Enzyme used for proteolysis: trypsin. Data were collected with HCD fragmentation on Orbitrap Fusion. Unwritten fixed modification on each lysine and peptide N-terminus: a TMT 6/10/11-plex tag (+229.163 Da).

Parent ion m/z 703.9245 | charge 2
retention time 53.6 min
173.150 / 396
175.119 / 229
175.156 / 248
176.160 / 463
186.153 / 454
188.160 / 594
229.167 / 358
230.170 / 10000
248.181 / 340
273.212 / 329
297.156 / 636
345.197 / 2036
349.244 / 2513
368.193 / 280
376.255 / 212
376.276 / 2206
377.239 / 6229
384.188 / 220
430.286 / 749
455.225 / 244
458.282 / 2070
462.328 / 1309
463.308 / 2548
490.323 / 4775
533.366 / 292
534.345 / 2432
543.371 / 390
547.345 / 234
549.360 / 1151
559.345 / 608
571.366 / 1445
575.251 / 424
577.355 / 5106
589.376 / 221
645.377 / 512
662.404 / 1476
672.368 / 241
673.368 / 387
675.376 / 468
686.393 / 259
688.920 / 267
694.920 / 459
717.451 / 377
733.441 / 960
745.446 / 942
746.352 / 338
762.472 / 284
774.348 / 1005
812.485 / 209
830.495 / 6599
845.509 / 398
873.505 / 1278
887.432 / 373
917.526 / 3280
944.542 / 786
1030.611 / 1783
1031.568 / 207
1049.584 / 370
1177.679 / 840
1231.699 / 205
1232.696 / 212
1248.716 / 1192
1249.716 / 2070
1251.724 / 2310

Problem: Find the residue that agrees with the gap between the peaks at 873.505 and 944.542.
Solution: The peaks are 71.037 apart, matching alanine (A) with residue mass 71.037.

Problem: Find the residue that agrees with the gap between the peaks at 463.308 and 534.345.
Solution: The step is 71.037; alanine (A) has residue mass 71.037 and matches it.

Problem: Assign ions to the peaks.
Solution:
230.170	whole tag
297.156	int. PAQ
349.244	a1
368.193	int. PAQA
376.276	y1
377.239	b1
384.188	int. SPAQ
455.225	int. PAQAS
462.328	a2
463.308	y2
490.323	b2
534.345	y3
549.360	a3
559.345	b3-H2O
577.355	b3
645.377	y4-NH3
662.404	y4
694.920	parent-H2O 2+
717.451	a5
733.441	y5
745.446	b5
812.485	y6-H2O
830.495	y6
845.509	a6
873.505	b6
917.526	y7
944.542	b7
1030.611	y8
1031.568	b8

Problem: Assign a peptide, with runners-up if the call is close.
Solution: FLSPAQASK
Confidence: confident, 99%
Also possible: none in contention

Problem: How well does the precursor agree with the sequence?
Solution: Taking 703.9240 as the calculated m/z, the error equals +0.7 ppm.

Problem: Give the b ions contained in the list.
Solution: b1, b2, b3, b5, b6, b7 and b8.